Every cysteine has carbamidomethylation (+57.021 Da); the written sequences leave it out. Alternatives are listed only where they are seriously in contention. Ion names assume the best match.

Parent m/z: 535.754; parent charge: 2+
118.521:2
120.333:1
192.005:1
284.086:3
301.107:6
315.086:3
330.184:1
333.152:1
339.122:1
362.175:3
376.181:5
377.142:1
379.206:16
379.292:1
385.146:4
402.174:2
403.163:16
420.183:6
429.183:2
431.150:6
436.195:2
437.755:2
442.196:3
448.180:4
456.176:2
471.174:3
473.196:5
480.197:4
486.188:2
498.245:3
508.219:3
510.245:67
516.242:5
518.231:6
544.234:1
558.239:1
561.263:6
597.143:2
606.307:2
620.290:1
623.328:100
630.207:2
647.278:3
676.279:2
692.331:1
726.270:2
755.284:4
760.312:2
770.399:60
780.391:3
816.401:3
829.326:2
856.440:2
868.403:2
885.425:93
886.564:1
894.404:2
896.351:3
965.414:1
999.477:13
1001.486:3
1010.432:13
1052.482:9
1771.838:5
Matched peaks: b3-NH3+ 284.086, y3-NH3+ 362.175, internal NDF 377.142, y3+ 379.206, a4+ 420.183, b4-NH3+ 431.150, b4+ 448.180, y4+ 510.245, b5-NH3+ 544.234, b5+ 561.263, y5-NH3+ 606.307, y5+ 623.328, y6+ 770.399, y7-NH3+ 868.403, y7+ 885.425, y8+ 999.477
Match: ANDFLMFGR [99%]
PTMs: none
Elemental formula: C48H71N13O13S
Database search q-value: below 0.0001
From protein: Peroxisomal d3,d2-enoyl-CoA isomerase (PDIGIT_LOCUS8758, A0A9W4XL72)
Residues: 170-178
Organism: Periconia digitata
Measured neutral mass: 1069.493 Da

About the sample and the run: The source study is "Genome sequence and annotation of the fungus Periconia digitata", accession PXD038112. Taxon: Periconia digitata. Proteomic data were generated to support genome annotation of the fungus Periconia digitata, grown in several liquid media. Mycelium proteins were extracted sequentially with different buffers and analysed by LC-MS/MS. Recorded for this sample: strain: Y3 (CNCM I-4278); material: mycelium. Digestion protease: trypsin. Instrument: timsTOF Pro.